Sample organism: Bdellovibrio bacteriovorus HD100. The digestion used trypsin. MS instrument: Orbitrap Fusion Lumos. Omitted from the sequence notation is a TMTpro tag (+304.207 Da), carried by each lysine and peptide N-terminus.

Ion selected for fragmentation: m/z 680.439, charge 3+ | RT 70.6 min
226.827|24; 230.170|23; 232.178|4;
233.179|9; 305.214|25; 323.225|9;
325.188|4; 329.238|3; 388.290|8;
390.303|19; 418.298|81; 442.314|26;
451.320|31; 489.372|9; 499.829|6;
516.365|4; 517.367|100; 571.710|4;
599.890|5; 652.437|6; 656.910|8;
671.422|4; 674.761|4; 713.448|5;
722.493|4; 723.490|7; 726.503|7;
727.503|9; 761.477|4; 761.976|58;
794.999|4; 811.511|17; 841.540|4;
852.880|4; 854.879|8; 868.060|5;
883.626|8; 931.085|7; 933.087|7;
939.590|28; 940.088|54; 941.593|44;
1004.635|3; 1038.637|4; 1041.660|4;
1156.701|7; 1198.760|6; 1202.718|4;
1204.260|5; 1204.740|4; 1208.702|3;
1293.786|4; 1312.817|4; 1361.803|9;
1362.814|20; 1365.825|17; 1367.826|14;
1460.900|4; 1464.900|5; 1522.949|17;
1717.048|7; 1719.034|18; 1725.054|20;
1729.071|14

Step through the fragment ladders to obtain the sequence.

Precursor at m/z 680.439 and 3+, hence neutral mass 2038.295 Da.

y ions read from the C-terminal end; the starting point is water plus a proton (19.018):
y1 451.320: +432.302 = K(+304.21)
y2 883.626: +432.306 = K(+304.21)
y? 1198.760: +315.134 = tentatively E + W, order unknown
y? 1312.817: +114.057 = N
y? 1522.949: +210.132 = tentatively L/I + P, order unknown
What remains between the final y ion and the whole peptide (MH+)? 516.35 = tentatively L/I + V, after taking off the terminal +304.21, order unknown

b ions in order from the N-terminus, measured from a proton (1.007):
b1 418.298: +417.291 = L/I with the terminal +304.21
b2 517.367: +99.069 = V
b4 727.503: +210.136 = tentatively L/I + P, order unknown
b5 841.540: +114.037 = N
b7 1041.660: +200.120 = tentatively L/I + S, or T + V, order unknown
b8 1156.701: +115.041 = D
MH+ - H2O - last b ion: 864.59 = maybe K(+304.21) + K(+304.21)

Combined: LV{210.136}N{200.120}DKK. These steps give only the mass of each gap. Mass does not tell L from I, so L stands for either.

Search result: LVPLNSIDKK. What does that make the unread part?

PL weighs 210.137, for the gap of 210.136.
SI weighs 200.116, for the gap of 200.120.
The whole peptide comes to 2038.297 Da, against 2038.295 measured.

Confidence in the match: 0.99
Peaks accounted for: 451.320 [y1 +K], 883.626 [y2 +K], 442.314 [y2^2], 499.829 [y3^2 +D], 1198.760 [y5 +SI], 599.890 [y5^2], 1312.817 [y6 +N], 656.910 [y6^2], 713.448 [y7^2 +L], 1522.949 [y8 +P], 761.976 [y8^2], 811.511 [y9^2 +V], 418.298 [b1 +L], 517.367 [b2 +V], 727.503 [b4 +PL], 841.540 [b5 +N], 1041.660 [b7 +SI], 1156.701 [b8 +D], 794.999 [b9^2 +K], 390.303 [a1], 489.372 [a2], 674.761 [precursor-NH3^3], 325.188 [int. PLN], 305.214 [cleaved tag]